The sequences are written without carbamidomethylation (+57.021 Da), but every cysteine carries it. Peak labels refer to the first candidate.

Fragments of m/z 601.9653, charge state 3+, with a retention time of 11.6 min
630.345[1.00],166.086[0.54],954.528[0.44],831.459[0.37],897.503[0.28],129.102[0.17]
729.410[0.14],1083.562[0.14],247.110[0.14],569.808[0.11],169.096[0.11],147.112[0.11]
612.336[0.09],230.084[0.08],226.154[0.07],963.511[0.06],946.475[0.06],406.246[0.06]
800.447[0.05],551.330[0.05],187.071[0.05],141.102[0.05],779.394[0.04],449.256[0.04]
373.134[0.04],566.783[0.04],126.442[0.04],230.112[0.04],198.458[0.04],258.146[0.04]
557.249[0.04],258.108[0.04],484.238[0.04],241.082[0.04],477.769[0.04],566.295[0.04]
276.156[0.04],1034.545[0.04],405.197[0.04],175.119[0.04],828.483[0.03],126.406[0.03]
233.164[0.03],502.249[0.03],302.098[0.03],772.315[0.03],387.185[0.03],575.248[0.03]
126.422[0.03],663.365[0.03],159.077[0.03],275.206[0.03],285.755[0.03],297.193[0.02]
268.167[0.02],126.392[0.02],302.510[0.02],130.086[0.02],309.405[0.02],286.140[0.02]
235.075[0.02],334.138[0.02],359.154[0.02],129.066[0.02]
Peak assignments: y1 +K (147.112), y2 +E (276.156), y3 +E (405.197), y5 +PK (630.345), y6 +V (729.410), y7 +A (800.447), y8 +P (897.503), y8^2 (449.256), y9 +G (954.528), y9^2 (477.769), y10 +E (1083.562), y15^2 (779.394), b2 +VM[Oxidation] (247.110), b3 +S (334.138), y1-H2O (129.102), y1-NH3 (130.086), y2-H2O (258.146), y3-H2O (387.185), y5-H2O (612.336), b6-H2O (575.248), internal PA-CO (141.102), internal SA (159.077), internal PA (169.096), internal EG (187.071), internal PK (226.154), internal TQ (230.112), internal M[Oxidation]S (235.075), internal QE (258.108), internal PAV (268.167), internal TQE (359.154), internal PKEE (484.238)
Putative IDs:
1. VM[Oxidation]SSATQEGPAVPKEEK (near certain, 99%)
Calculated mass: 1802.8720 Da
Precursor mass error: +1.1 ppm
Explained intensity: 62%
Bond coverage: 11 of 16
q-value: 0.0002
Stretches of unproven order: V1-M2, S4-Q7, P13-K14

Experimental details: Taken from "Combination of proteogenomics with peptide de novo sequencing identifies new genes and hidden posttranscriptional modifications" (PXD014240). The analysed material came from Sordaria macrospora. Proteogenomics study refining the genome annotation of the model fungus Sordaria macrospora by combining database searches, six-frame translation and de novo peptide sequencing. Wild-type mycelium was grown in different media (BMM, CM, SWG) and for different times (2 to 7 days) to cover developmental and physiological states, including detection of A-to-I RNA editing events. Experimental condition: strain: R19027 (wild type); genotype: wild type; genome: PRJNA391581; material: mycelium; time: 7 days; medium: BMM liquid medium; method: trypsin digestion, pH 8. The proteins underwent trypsin digestion.